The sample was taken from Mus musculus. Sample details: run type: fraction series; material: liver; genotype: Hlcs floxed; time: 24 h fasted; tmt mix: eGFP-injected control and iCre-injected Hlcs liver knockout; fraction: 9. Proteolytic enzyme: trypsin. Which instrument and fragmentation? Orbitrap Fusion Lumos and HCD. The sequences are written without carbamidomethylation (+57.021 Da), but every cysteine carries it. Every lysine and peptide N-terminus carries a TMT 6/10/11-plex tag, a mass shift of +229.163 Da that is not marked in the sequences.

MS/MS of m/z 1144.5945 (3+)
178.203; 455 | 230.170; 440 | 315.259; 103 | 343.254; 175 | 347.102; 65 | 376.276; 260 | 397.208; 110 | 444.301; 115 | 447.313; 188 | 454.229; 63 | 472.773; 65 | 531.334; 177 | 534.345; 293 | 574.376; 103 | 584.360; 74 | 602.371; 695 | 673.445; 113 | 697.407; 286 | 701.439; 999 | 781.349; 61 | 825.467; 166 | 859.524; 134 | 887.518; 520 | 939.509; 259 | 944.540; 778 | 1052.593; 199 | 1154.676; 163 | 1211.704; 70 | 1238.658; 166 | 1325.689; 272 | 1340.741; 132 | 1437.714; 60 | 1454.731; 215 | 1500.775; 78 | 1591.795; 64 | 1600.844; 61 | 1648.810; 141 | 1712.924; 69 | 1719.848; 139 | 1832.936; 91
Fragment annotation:
ion	m/z
y1	376.276
y2	447.313
y3	534.345
y4	697.407
y5	825.467
y6	939.509
y7	1052.593
y9	1238.658
y10	1325.689
y11	1454.731
y12	1591.795
y13	1648.810
y14	1719.848
y15	1832.936
b1	343.254
b2	444.301
b3	531.334
b4	602.371
b5	701.439
b6	887.518
b7	944.540
b9	1154.676
b10	1211.704
b11	1340.741
b12	1500.775
b14	1712.924
y11-NH3	1437.714
b4-H2O	584.360
a1	315.259
a4	574.376
a5	673.445
a6	859.524
internal GEC	347.102
internal PLGE	397.208
tag ion	230.170
Candidates:
- ITSAVWGPLGECVIAGHESGELNQYSAK | 0.99
Modifications: only the fixed ones
Error: +0.6 ppm
Explained intensity: 92%
Bonds covered: 25 of 27
Measured neutral mass: 3430.762 Da
Order not shown by the fragments: P8-L9, G20-E21